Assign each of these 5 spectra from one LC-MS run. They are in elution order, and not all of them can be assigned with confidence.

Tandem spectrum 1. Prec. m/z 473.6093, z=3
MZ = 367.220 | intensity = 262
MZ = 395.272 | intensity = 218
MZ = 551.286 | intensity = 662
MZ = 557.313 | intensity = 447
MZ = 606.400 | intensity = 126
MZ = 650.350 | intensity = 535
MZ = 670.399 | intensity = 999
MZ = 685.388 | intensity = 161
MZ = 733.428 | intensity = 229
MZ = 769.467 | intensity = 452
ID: M(ox)KPLALVVGSKPY
Certainty: favoured
Not ruled out: MKP(ox)LALVVGSKPY (outside chance)
Localization is not certain.
Observed mass: 1417.806 Da
Fragment annotation (first sequence): 551.286 = y5; 650.350 = y6; 557.313 = b5; 670.399 = b6; 769.467 = b7; 606.400 = b6-CH4SO

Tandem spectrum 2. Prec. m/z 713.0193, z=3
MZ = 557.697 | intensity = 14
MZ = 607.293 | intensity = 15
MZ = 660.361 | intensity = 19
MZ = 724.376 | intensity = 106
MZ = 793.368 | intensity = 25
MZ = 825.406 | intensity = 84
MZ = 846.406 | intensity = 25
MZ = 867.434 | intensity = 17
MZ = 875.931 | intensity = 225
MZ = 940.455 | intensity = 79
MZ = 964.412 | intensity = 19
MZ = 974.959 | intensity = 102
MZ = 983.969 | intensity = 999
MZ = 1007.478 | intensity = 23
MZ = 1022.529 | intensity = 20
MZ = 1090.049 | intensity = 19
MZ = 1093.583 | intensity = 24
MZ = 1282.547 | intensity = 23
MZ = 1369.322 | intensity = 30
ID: AVSETSDELAK(cam)WYGPDRR
Certainty: outside chance
Not ruled out: AVSETSDE(cam)LAKWYGPDRR (outside chance)
Localization is not certain.
Observed mass: 2136.036 Da
Fragment annotation (first sequence): 724.376 = y11++; 825.406 = y13++; 875.931 = y14++; 940.455 = y15++; 983.969 = y16++; 846.406 = b15++; 974.959 = y16-H2O++

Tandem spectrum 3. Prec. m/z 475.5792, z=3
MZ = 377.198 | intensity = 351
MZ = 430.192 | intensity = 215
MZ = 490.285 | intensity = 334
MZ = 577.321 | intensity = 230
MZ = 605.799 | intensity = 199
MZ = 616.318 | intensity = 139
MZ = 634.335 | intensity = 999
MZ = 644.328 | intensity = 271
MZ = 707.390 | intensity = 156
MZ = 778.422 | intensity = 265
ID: TIKDEGFGSLW(ox)R
Certainty: uncertain
Not ruled out: nothing close
Observed mass: 1423.716 Da
Fragment annotation: 377.198 = y2; 490.285 = y3; 634.335 = y5; 605.799 = y10++; 644.328 = b6; 616.318 = y5-H2O

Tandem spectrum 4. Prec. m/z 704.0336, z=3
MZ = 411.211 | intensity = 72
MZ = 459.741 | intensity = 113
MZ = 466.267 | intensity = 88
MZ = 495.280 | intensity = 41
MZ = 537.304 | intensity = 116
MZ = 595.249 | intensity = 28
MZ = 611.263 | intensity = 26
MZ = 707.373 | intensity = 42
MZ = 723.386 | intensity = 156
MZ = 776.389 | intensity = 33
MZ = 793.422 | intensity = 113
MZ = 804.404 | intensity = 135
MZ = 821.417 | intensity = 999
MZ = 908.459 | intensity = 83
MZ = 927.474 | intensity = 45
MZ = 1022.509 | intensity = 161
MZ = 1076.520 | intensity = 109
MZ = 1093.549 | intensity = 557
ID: LLDHLDNPVANNAWAFATK
Certainty: secure
Not ruled out: nothing close
Modified residues: none | Observed mass: 2109.079 Da
Fragment annotation: 466.267 = y4; 537.304 = y5; 723.386 = y6; 908.459 = y8; 1022.509 = y9; 1093.549 = y10; 707.373 = b6; 821.417 = b7; 411.211 = b7++; 459.741 = b8++; 1076.520 = y10-NH3; 793.422 = a7

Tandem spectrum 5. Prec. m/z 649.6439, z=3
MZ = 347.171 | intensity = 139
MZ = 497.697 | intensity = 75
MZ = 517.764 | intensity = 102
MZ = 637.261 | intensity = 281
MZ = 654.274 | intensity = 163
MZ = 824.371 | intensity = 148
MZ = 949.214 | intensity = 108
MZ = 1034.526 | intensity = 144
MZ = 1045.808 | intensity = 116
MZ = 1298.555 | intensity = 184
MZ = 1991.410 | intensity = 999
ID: IYPGGYFDPLGLAADPEK, carrying an aluminium ion in place of three protons (+23.958 Da) at an undetermined site
Certainty: uncertain
Not ruled out: nothing close
Observed mass: 1945.910 Da
Fragment annotation: 654.274 = y6; 824.371 = y8; 1034.526 = y10; 517.764 = y10++; 637.261 = internal PGGYFD

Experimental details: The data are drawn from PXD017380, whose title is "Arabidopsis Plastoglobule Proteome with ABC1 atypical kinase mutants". Material from Arabidopsis thaliana was analysed. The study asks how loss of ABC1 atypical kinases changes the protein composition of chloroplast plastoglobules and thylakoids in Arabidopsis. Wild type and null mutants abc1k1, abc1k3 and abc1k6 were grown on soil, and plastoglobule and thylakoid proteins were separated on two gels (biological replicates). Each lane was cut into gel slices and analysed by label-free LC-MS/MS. The proteins were cleaved with trypsin. Spectra were acquired on Q Exactive.